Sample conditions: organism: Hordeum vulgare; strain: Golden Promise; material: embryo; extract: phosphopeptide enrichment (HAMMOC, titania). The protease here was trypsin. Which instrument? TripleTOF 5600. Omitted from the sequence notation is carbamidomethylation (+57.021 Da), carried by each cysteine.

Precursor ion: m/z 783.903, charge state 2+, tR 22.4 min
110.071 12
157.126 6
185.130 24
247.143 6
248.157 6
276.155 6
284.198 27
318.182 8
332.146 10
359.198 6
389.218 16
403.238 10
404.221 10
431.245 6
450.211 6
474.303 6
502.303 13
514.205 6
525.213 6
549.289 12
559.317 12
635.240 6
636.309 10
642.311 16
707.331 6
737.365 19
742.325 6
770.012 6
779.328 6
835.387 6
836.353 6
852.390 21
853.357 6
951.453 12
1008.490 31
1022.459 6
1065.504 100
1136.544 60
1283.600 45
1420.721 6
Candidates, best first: {"IAVFAGGVDTSATETK": "99%"}
Chemical formula: C68H111N17O25
Share of listed intensity explained: 78%
Bond coverage: 12 of 15
Order not fixed by the main ion series: I1-A2, A12-E14
Peak identities: b2 (185.130), internal VF (247.143), y2 (248.157), b3 (284.198), internal AVF (318.182), internal TET (332.146), y3-H2O (359.198), internal AVFA (389.218), b5 (502.303), y5 (549.289), b6 (559.317), y6 (636.309), y13^2 (642.311), y7 (737.365), y8 (852.390), y9 (951.453), y10 (1008.490), y11 (1065.504), y12 (1136.544), y13 (1283.600), b15 (1420.721)